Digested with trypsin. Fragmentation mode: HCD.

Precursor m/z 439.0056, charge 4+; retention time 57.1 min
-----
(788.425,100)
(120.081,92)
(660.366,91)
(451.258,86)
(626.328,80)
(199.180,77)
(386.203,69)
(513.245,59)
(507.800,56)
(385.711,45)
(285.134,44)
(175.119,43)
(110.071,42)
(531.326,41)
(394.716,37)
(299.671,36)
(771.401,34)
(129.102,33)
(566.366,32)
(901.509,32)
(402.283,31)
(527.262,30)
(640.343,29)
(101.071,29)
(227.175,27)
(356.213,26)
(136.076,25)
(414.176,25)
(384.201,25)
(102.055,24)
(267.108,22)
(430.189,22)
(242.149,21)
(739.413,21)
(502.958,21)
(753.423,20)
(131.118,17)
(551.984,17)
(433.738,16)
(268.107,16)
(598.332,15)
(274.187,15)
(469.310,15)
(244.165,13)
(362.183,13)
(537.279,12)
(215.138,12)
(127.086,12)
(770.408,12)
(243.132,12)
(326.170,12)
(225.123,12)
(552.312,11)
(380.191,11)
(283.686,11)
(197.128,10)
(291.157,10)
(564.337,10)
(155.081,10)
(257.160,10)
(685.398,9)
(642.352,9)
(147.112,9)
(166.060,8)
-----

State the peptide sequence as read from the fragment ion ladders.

The precursor's neutral mass is 1751.993 Da, given m/z 439.0056 and charge 4+.

y-ion series, C-terminus onward, starting at 19.018 (water plus a proton):
y1 175.119: +156.101 = R
y2 274.187: +99.068 = V
y3 402.283: +128.096 = K
y4 531.326: +129.043 = E
y5 660.366: +129.040 = E
y6 788.425: +128.059 = Q
y7 901.509: +113.084 = L/I
Between the last y ion and the whole peptide (MH+): 851.49 = an open gap

Series: b; read from: N-terminus; start: a proton (1.007):
b 384.201: +383.194 = an open gap
b 513.245: +129.044 = E
b 626.328: +113.083 = L/I
b 739.413: +113.085 = L/I

Given the precursor mass, the b ion at 739.413 and the y ion at 901.509 break bonds that are 113.09 apart: L/I

So far the sequence reads (383.194 Da)ELLLLQEEKVR, with masses in place of the unread parts. L = Leu or Ile.

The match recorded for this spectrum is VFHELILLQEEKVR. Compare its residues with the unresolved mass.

VFH accounts for the 383.194 gap (calc. 383.196).
Its calculated mass is 1751.993 Da, and the precursor gives 1751.993.

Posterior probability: 99%
Fragment annotation: y6 at 788.425, Imm-F at 120.081, y5 at 660.366, y7++ at 451.258, b5 at 626.328, int LI-CO at 199.180, y6-NH3++ at 386.203, b4 at 513.245, y8++ at 507.800, y6-H2O++ at 385.711, int FH at 285.134, y1 at 175.119, Imm-H at 110.071, y4 at 531.326, y6++ at 394.716, y6-NH3 at 771.401, y7 at 901.509, y3 at 402.283, int FHEL at 527.262, Imm-Q at 101.071, int LI at 227.175, int FHE at 414.176, b3 at 384.201, Imm-E at 102.055, int HE at 267.108, int LQ at 242.149, b6 at 739.413, y12+++ at 502.958, y13+++ at 551.984, a5 at 598.332, y2 at 274.187, int HEL-H2O at 362.183, int EL-CO at 215.138, y6-H2O at 770.408, int EL at 243.132, int EL-H2O at 225.123, int HEL at 380.191, y9++ at 564.337, y2-NH3 at 257.160, y11++ at 685.398, y5-H2O at 642.352